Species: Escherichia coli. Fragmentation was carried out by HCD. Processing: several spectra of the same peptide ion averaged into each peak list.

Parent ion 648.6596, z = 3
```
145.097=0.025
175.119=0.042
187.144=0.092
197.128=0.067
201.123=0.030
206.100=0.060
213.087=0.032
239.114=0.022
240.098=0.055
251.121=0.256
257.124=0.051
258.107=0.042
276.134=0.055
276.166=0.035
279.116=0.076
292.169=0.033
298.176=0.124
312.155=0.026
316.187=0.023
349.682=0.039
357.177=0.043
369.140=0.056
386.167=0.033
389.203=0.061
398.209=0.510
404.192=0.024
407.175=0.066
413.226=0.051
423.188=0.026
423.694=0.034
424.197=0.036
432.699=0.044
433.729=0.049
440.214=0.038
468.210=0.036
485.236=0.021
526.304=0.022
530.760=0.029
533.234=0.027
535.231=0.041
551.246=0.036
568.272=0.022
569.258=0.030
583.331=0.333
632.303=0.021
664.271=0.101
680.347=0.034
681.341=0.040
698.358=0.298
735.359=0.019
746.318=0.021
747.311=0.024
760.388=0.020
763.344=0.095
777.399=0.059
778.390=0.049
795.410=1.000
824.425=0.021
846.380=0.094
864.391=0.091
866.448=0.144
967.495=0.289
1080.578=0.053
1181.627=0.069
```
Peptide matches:
1. MFQQEVTITAPN(deam)GLHTR: 99%
Chemical formula: C84H134N24O27S
Share of listed intensity explained: 86%
From protein: Phosphocarrier protein HPr (ptsH, P0AA04)
Position in protein: 1-17
Residues whose order the peaks leave open: M1-F2
Peaks accounted for:
ion	m/z
y1	175.119
VT internal	201.123
PN(deam) internal	213.087
HT internal	239.114
QE-H2O internal	240.098
a2	251.121
QQ internal	257.124
QE internal	258.107
FQ internal	276.134
y2	276.166
b2	279.116
y5++	292.169
TIT-H2O internal	298.176
TIT internal	316.187
y6++	349.682
QEV internal	357.177
QQE internal	386.167
y7-H2O++	389.203
y7++	398.209
FQQ internal	404.192
b3	407.175
y3	413.226
y8++	433.729
QQEV internal	485.236
y4	526.304
FQQE internal	533.234
b4	535.231
y5	583.331
b5	664.271
y6-H2O	680.347
y6	698.358
a6	735.359
b6-NH3	746.318
b6	763.344
y7-H2O	777.399
y7-NH3	778.390
y7	795.410
y15-H2O++	824.425
b7-H2O	846.380
b7	864.391
y8	866.448
y9	967.495
y10	1080.578
y11	1181.627